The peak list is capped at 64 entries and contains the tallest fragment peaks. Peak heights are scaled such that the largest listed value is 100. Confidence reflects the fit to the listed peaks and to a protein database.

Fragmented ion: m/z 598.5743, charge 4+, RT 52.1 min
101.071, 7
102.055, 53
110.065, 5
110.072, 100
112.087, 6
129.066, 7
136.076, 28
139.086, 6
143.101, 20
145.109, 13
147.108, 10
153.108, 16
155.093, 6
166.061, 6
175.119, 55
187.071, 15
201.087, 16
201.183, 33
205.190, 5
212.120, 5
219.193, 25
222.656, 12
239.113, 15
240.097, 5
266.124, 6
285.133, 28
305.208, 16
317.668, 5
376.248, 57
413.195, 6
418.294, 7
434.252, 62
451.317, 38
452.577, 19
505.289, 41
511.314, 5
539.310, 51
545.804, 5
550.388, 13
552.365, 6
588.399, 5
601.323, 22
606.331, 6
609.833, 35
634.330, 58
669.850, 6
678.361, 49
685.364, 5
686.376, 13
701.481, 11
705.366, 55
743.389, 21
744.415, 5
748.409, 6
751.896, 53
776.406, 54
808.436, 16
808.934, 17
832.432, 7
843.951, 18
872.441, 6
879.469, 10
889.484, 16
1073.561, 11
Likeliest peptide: [+304.2054]-EAEAAIFHQQLFEELRR - 99%
Chemical formula: C100[13C]7H167N30[15N]O31
Theoretical neutral mass: 2390.2649 Da
Precursor mass error: +1.3 ppm
Explained intensity: 66%
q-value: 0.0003
Residues the ladder does not order: Q10-E14, L15-R16
Assignments:
101.071,imm Q
102.055,imm E
110.072,imm H
112.087,imm R-17
175.119,y1
201.087,internal-AE
222.656,y3^2+
266.124,internal-HQ
285.133,internal-FH
413.195,internal-FHQ
434.252,b1
452.577,y10^3+
505.289,b2
545.804,y8^2+
601.323,y9-17^2+
606.331,a3
609.833,y9^2+
634.330,b3
669.850,y10-17^2+
678.361,y10^2+
685.364,y5-17
705.366,b4
743.389,y11-17^2+
748.409,a5
751.896,y11^2+
776.406,b5
808.436,y12^2+
808.934,y12^2+ 13C
832.432,y6-17
843.951,y13^2+
879.469,y14^2+
889.484,b6
1073.561,y8-17

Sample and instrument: The proteins had been digested by trypsin. MS instrument: Q Exactive.